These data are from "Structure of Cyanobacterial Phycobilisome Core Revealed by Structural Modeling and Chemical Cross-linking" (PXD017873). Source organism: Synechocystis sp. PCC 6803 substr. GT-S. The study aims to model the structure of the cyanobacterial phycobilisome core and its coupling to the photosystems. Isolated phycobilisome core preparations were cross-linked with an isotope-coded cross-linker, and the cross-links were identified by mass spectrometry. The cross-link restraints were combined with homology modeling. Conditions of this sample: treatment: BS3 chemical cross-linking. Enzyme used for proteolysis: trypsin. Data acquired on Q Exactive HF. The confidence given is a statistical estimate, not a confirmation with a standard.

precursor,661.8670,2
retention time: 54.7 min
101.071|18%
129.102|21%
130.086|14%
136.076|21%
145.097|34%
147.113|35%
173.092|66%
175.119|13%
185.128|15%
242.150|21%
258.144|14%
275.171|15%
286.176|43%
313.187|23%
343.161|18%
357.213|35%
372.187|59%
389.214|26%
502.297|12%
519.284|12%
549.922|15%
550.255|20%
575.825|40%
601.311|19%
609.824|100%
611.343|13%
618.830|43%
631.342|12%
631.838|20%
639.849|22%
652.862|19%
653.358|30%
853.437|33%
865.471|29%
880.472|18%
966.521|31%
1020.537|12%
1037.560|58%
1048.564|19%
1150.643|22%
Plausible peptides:
1. TAIAIDTIINQK, carrying a sodium ion in place of a proton (+21.982 Da) at an undetermined site (prob. 90%)
Species: Synechocystis sp.
Matched peaks:
- Q immonium, 101.071
- y1-H2O, 129.102
- y1-NH3, 130.086
- a2, 145.097
- y1, 147.113
- b2, 173.092
- int AI, 185.128
- y2-NH3, 258.144
- y2, 275.171
- b3, 286.176
- b4, 357.213
- y3-NH3, 372.187
- y3, 389.214
- y4, 502.297
- y9++, 519.284
- y10++, 575.825
- y11++, 611.343
- precursor-H2O++, 652.862
- precursor-NH3++, 653.358
- y7, 853.437
- y8, 966.521
- y9-NH3, 1020.537
- y9, 1037.560
- b10, 1048.564
- y10, 1150.643